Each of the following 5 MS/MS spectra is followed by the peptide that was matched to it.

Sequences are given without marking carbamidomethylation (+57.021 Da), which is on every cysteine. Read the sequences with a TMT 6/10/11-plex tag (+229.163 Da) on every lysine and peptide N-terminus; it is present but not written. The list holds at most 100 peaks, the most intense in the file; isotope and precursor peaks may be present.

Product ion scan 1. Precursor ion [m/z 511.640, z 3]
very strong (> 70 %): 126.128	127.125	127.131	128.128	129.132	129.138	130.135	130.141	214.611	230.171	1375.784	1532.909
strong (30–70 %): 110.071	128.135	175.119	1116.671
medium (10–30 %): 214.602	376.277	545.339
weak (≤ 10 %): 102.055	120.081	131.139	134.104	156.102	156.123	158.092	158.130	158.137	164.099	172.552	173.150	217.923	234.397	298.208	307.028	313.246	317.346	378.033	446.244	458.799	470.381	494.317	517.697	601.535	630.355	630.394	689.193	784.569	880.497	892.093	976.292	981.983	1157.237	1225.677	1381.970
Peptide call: SELKAELER
Conf.: 0.98
Modified residues: only the fixed ones; Share of listed intensity explained: 74%
Annotated peaks:
102.055 immonium E
126.128 tag reporter
127.125 tag reporter
127.131 tag reporter
128.128 tag reporter
128.135 tag reporter
129.132 tag reporter
129.138 tag reporter
130.135 tag reporter
130.141 tag reporter
131.139 tag reporter
158.092 y1-NH3
175.119 y1
230.171 intact tag
446.244 b2
458.799 b4(2+)
494.317 b5(2+)
1116.671 b6
1532.909 parent

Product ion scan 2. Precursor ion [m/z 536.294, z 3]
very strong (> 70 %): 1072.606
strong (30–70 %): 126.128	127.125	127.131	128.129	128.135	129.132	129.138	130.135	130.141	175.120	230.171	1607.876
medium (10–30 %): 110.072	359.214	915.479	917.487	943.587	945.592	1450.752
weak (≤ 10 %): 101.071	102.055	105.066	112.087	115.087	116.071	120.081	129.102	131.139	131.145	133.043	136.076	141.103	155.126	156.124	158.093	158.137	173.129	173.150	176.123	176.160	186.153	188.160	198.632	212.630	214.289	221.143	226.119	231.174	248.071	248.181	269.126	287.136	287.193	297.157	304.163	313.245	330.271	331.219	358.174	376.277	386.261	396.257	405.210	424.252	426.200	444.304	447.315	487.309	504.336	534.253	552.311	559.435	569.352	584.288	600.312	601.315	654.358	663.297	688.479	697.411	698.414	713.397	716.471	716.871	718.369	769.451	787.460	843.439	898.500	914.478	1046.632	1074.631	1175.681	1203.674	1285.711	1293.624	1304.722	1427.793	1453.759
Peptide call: KELDEETER
Conf.: 0.90
Modified residues: only the fixed ones; Share of listed intensity explained: 52%
Annotated peaks:
102.055 immonium E
112.087 immonium R-NH3
126.128 tag reporter
127.125 tag reporter
127.131 tag reporter
128.129 tag reporter
128.135 tag reporter
129.132 tag reporter
129.138 tag reporter
130.135 tag reporter
130.141 tag reporter
131.139 tag reporter
131.145 tag reporter
158.093 y1-NH3
175.120 y1
176.123 y1+i
230.171 intact tag
231.174 intact tag+i
287.136 y2-NH3
304.163 y2
405.210 y3
534.253 y4
559.435 a1
663.297 y5
688.479 a2
716.471 b2
1285.711 b7-H2O

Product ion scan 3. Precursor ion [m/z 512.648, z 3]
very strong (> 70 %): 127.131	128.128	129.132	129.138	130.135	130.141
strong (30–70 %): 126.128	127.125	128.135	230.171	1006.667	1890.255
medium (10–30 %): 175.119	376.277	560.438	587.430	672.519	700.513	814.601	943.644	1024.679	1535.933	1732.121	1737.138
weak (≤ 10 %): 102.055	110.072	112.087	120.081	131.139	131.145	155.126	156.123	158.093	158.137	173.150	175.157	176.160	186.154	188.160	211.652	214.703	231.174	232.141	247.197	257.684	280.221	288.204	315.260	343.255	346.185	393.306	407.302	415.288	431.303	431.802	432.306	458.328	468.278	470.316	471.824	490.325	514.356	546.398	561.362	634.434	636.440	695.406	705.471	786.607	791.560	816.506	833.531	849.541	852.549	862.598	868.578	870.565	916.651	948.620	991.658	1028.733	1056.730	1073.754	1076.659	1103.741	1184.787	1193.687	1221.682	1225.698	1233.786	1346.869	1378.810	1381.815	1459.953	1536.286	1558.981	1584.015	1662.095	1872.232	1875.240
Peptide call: IFASNLKER
Conf.: 0.90
Modified residues: only the fixed ones; Share of listed intensity explained: 62%
Annotated peaks:
102.055 immonium E
112.087 immonium R-NH3
120.081 immonium F
126.128 tag reporter
127.125 tag reporter
127.131 tag reporter
128.128 tag reporter
128.135 tag reporter
129.132 tag reporter
129.138 tag reporter
130.135 tag reporter
130.141 tag reporter
131.139 tag reporter
131.145 tag reporter
158.093 y1-NH3
175.119 y1
230.171 intact tag
231.174 intact tag+i
315.260 a1
343.255 b1
490.325 b2
561.362 b3
1193.687 y8
1535.933 parent

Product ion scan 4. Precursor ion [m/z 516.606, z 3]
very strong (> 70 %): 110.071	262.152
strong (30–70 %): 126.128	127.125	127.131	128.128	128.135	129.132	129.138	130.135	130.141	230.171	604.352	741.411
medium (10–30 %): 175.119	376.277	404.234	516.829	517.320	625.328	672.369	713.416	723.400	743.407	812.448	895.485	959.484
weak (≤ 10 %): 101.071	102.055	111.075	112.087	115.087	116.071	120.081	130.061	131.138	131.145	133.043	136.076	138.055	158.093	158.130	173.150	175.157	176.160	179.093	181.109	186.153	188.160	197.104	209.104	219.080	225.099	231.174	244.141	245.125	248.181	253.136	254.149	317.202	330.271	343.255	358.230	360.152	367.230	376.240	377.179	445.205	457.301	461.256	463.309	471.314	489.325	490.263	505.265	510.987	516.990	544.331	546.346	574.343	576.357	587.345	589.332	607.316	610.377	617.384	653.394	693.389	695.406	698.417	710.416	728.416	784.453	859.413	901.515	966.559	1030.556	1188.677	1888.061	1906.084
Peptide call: SSLSHAM(ox)VIDSR
Conf.: 0.99
Modified residues: oxidation on M7; Share of listed intensity explained: 82%
Annotated peaks:
110.071 immonium H
111.075 immonium H+i
112.087 immonium R-NH3
126.128 tag reporter
127.125 tag reporter
127.131 tag reporter
128.128 tag reporter
128.135 tag reporter
129.132 tag reporter
129.138 tag reporter
130.135 tag reporter
130.141 tag reporter
131.138 tag reporter
131.145 tag reporter
158.093 y1-NH3
175.119 y1
181.109 int(HA-CO)
197.104 int(SH-CO)
209.104 int(HA)
219.080 int(AM(ox))
225.099 int(SH)
230.171 intact tag
231.174 intact tag+i
244.141 y2-H2O
245.125 y2-NH3
262.152 y2
317.202 b1
360.152 y3-NH3
376.240 a2
377.179 y3
404.234 b2
489.325 a3
490.263 y4
576.357 a4
589.332 y5
604.352 b4
672.369 y6-CH4SO
713.416 a5
723.400 b5-H2O
741.411 b5
743.407 y7-CH4SO
784.453 a6
812.448 b6
895.485 b7-CH4SO
959.484 b7

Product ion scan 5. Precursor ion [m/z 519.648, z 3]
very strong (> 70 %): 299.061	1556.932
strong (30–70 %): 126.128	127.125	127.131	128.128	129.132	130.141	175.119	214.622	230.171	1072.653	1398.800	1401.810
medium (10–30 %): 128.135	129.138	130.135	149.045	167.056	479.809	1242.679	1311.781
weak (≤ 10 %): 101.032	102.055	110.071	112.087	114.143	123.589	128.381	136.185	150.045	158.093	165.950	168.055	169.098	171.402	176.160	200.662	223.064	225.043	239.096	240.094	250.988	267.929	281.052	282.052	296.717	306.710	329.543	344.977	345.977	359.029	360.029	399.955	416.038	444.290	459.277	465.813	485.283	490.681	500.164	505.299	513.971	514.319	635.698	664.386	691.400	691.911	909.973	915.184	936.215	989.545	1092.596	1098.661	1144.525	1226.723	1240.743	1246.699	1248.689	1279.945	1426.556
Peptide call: TQAKANPAAAR
Conf.: 0.99
Modified residues: only the fixed ones; Share of listed intensity explained: 58%
Annotated peaks:
112.087 immonium R-NH3
126.128 tag reporter
127.125 tag reporter
127.131 tag reporter
128.128 tag reporter
128.135 tag reporter
129.132 tag reporter
129.138 tag reporter
130.135 tag reporter
130.141 tag reporter
158.093 y1-NH3
175.119 y1
230.171 intact tag
444.290 b4(2+)
459.277 b2
479.809 b5(2+)
485.283 y5
513.971 parent-NH3(3+)
514.319 y8(2+)
691.911 b10(2+)
1072.653 b6
1098.661 y9
1226.723 y10
1240.743 b8
1311.781 b9
1556.932 parent

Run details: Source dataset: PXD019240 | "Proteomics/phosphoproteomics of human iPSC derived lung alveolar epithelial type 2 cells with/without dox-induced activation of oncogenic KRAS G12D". The sample was taken from Homo sapiens. The proteins were cleaved with trypsin. Acquired on Q Exactive HF-X. The software merged each recognised isotope cluster into one peak at charge 1.